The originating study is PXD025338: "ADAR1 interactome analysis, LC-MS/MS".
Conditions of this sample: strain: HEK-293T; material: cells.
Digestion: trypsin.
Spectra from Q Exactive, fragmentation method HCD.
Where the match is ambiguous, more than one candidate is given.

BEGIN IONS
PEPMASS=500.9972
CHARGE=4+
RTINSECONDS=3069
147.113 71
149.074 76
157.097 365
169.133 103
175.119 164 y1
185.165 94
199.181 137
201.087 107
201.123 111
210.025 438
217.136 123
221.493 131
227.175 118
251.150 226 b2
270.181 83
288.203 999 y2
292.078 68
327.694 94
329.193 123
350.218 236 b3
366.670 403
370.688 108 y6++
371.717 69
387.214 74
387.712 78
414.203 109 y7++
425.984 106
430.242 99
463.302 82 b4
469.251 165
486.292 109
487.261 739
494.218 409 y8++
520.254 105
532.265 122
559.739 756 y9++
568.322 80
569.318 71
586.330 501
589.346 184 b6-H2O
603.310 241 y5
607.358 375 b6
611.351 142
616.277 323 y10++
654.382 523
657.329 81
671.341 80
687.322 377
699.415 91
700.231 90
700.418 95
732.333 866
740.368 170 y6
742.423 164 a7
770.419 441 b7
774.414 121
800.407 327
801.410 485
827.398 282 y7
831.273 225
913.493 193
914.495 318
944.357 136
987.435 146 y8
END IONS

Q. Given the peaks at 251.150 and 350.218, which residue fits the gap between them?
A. Gap of 99.068 observed, consistent with residue mass 99.068 for valine (V).

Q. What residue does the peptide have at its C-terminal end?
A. It is arginine (R).

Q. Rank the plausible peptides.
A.
1) IHVLSGYLMC[Carbamidomethyl]SHAEDLR	almost certain

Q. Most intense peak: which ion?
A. m/z 288.203 is due to y2, that is, the last 2 residues (LR), charge 1+.

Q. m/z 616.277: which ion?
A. Peak m/z 616.277 -> y10++: the last 10 residues (LMCSHAEDLR), charge 2+.